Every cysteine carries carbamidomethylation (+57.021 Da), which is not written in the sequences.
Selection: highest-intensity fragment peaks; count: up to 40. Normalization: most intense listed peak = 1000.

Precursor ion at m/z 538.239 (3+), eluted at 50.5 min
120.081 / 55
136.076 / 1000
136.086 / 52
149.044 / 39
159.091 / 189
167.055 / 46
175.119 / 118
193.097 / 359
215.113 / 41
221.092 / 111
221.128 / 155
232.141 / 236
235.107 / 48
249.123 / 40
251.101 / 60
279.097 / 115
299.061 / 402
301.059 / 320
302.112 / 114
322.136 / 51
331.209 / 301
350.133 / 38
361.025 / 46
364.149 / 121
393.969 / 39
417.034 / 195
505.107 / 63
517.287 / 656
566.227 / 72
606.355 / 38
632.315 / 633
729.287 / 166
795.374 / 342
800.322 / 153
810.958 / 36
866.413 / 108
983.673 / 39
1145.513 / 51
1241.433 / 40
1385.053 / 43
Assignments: Imm-Y (136.076) | y4 (517.287) | y5 (632.315) | a2 (193.097) | y6 (795.374) | y3 (331.209) | y2 (232.141) | Imm-W (159.091) | b6-H2O (729.287) | int. TF-CO (221.128) | b7-H2O (800.322) | int. TFD (364.149) | y1 (175.119) | int. DY (279.097) | int. DW (302.112) | b2 (221.092) | y7 (866.413) | b5-H2O (566.227) | int. DY-CO (251.101) | Imm-F (120.081) | b3 (322.136) | int. YA (235.107) | y2-NH3 (215.113) | int. TF (249.123) | int. DYA (350.133)
Call: GYTFDYAYDWVGR
Reliability: confident
Molecular formula: C77H97N17O22
Monoisotopic mass: 1611.6994 Da
Share of listed intensity explained: 78%
Measured neutral mass: 1611.695 Da
Order not shown by the fragments: G1-Y2, F4-Y6

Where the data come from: Sample species: Homo sapiens. Proteins were cut into peptides with trypsin. Precursor fragmentation: HCD.